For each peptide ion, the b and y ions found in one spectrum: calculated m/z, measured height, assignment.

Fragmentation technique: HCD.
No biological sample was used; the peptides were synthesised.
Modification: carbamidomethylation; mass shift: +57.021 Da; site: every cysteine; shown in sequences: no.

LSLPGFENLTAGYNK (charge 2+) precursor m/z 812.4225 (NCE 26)
201.123	3 b2
261.156	2 y2
481.241	2 y4
552.278	2 y5
653.325	4 y6
655.822	100 y12^2
712.364	17 y13^2
766.409	1 y7
880.452	3 y8
1009.495	4 y9
1156.563	2 y10
1213.585	4 y11
1310.638	22 y12

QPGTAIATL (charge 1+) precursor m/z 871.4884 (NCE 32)
226.119	18 b2
233.150	55 y2
283.140	27 b3
304.187	18 y3
384.188	27 b4
455.225	73 b5
568.309	100 b6
639.346	64 b7
740.394	73 b8
743.430	55 y8

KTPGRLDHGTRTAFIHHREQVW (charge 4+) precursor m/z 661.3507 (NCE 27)
205.097	4 y1
427.717	2 y6^2
496.246	1 y7^2
596.992	1 b16^3
610.336	5 b11^2
625.656	19 y15^3
626.323	6 y9^2
661.841	100 y10^2
768.436	8 b7
780.412	4 b20^3
805.084	14 y20^3
813.435	8 b21^3
826.455	2 b15^2
838.767	4 y21^3
854.427	2 y6
894.984	1 b16^2

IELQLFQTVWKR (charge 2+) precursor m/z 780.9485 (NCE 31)
175.119	21 y1
243.134	74 b2
303.214	11 y2
356.218	20 b3
482.772	2 y7^2
484.277	30 b4
489.293	26 y3
539.314	9 y8^2
588.362	13 y4
597.361	9 b5
603.343	17 y9^2
659.885	61 y10^2
689.409	28 y5
724.406	24 y11^2
744.429	4 b6
817.468	42 y6
964.536	100 y7
973.535	2 b8
1077.620	70 y8
1205.679	33 y9
1318.763	23 y10
1447.806	4 y11

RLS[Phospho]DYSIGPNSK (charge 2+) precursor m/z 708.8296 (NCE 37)
147.113	35 y1
234.145	88 y2
270.192	34 b2
348.188	15 y3
445.241	52 y4
502.262	100 y5
552.218	19 b4
615.346	18 y6
702.378	11 y7
715.281	14 b5
802.313	14 b6
865.441	15 y8
972.419	23 b8